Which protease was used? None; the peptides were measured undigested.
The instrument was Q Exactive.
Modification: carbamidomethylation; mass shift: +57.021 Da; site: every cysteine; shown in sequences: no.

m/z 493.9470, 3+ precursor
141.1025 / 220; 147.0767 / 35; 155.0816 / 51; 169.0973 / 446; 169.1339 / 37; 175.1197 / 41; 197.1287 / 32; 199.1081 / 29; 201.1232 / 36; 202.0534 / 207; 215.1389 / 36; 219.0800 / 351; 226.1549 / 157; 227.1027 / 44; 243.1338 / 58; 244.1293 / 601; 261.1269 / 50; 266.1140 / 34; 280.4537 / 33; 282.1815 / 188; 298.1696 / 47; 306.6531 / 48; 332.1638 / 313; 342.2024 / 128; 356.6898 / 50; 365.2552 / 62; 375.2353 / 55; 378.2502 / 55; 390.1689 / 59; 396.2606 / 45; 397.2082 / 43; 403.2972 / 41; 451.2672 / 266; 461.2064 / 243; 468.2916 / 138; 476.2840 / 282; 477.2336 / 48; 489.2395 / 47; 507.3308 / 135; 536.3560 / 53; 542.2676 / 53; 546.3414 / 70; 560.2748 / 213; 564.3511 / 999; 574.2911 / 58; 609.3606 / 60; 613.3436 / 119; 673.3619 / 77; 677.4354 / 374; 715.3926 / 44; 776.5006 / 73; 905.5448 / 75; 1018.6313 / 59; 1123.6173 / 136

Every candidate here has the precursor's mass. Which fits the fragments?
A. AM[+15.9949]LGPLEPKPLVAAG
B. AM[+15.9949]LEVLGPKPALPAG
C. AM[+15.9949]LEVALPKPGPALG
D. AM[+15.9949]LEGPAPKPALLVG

B, peptide AM[+15.9949]LEVLGPKPALPAG. How many b and y ions match? 3 for A, 8 for B, 5 for C and 3 for D.

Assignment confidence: confident
Ions assigned:
mz,ion
147.0767,y2
244.1293,y3
219.0800,b2
332.1638,b3
461.2064,b4
560.2748,b5
673.3619,b6
1123.6173,b11
155.0816,b2-CH4SO
397.2082,b4-CH4SO
542.2676,b5-H2O
609.3606,b6-CH4SO
282.1815,internal-PAL
342.2024,internal-LEV
390.1689,internal-M[+15.9949]LE
396.2606,internal-LGPK
489.2395,internal-M[+15.9949]LEV
507.3308,internal-PKPAL